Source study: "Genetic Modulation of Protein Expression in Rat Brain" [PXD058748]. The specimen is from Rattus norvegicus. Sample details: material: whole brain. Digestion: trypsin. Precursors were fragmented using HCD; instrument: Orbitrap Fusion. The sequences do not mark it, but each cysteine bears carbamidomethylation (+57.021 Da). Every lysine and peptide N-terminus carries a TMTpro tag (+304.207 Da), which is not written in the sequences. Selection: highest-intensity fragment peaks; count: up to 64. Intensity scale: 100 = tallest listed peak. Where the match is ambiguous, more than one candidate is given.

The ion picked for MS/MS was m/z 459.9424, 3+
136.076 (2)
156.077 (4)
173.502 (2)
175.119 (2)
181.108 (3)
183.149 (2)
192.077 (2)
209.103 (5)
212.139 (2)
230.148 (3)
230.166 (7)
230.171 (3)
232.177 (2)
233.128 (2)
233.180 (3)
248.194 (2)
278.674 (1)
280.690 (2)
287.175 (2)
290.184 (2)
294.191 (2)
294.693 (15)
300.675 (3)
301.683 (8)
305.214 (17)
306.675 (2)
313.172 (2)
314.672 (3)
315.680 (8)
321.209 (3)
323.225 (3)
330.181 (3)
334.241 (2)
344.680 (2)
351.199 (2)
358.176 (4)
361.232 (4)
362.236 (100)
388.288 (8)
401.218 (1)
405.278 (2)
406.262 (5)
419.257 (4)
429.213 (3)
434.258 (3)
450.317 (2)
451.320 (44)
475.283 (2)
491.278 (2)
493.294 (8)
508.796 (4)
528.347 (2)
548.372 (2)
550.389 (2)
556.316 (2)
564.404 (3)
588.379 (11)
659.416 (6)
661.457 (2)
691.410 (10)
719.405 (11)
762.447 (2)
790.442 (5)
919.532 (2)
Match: GPPYAHK
Reliability: 98%
Runners-up: n/a
Modified residues: only the fixed ones
Formula: C52[13C]14H102N12[15N]4O15
Bonds covered: 5 of 6
Neutral mass: 1376.805 Da
Stretches of unproven order: P3-Y4
Fragment annotation: 451.320 y(1) +K, 588.379 y(2) +H, 294.693 y(2)²⁺, 659.416 y(3) +A, 919.532 y(5) +PY, 508.796 y(6)²⁺ +P, 362.236 b(1) +G, 719.405 b(4) +PPY, 790.442 b(5) +A, 334.241 a(1), 528.347 a(3), 691.410 a(4), 762.447 a(5), 181.108 int(AH-CO), 209.103 int(AH), 358.176 int(PPY), 429.213 int(PPYA), 136.076 immonium Y, 305.214 intact tag